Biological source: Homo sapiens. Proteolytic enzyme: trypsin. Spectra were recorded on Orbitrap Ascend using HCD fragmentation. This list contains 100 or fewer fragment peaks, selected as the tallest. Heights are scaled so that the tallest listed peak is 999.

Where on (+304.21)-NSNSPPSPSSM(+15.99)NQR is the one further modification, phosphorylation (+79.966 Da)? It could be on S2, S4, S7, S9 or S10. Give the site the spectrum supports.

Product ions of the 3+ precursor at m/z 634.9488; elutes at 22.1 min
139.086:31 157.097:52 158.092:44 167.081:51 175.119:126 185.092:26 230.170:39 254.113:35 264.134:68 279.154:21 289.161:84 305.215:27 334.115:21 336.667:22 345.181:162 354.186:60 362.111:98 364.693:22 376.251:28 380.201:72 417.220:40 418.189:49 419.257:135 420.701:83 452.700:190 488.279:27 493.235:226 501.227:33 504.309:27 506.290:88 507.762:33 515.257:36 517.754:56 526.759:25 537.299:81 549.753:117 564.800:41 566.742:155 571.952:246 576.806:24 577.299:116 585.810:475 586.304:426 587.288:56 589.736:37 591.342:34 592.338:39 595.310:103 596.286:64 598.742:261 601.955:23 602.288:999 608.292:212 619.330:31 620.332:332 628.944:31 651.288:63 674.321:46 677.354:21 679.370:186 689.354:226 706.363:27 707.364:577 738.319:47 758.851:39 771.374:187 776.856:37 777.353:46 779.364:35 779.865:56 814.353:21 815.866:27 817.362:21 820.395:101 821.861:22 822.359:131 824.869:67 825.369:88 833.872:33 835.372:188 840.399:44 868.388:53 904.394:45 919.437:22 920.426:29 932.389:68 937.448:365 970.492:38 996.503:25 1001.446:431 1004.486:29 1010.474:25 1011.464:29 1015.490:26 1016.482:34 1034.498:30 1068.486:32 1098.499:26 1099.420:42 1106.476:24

The position is S7, as in (+304.21)-NSNSPPS(+79.97)PSSM(+15.99)NQR. Putting the modification on S7 matches y7(2+) at 418.189, y6 at 738.319 and y7 at 835.372; putting it on S9 does not. The signal assigned to y10(2+) at 598.742, b4 at 707.364 and y9 at 1099.420 is compatible with S7 and not with S4. Placement on S7 fits y7(2+) at 418.189, y5 at 651.288 and y7 at 835.372; placement on S10 does not.

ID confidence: 99%
Labelled peaks: 175.12 y1; 417.22 y3; 651.29 y5; 738.32 y6; 835.37 y7; 418.19 y7(2+); 1099.42 y9; 598.74 y10(2+); 419.26 b1; 506.29 b2; 620.33 b3; 707.36 b4; 158.09 y1-NH3; 587.29 y5-CH4SO; 674.32 y6-CH4SO; 771.37 y7-CH4SO; 817.36 y7-H2O; 904.39 y8-H3PO4; 452.70 y8-H3PO4(2+); 1001.45 y9-H3PO4; 501.23 y9-H3PO4(2+); 1098.50 y10-H3PO4; 549.75 y10-H3PO4(2+); 566.74 y10-CH4SO(2+); 589.74 y10-H2O(2+); 488.28 b2-H2O; 689.35 b4-H2O; 970.49 b7-H3PO4; 592.34 a3; 679.37 a4; 602.29 prec-H3PO4(3+); 628.94 prec-H2O(3+); 157.10 internal-SP-CO; 167.08 internal-SP-H2O; 185.09 internal-SP; 362.11 internal-PPS(+79.97); 305.22 intact tag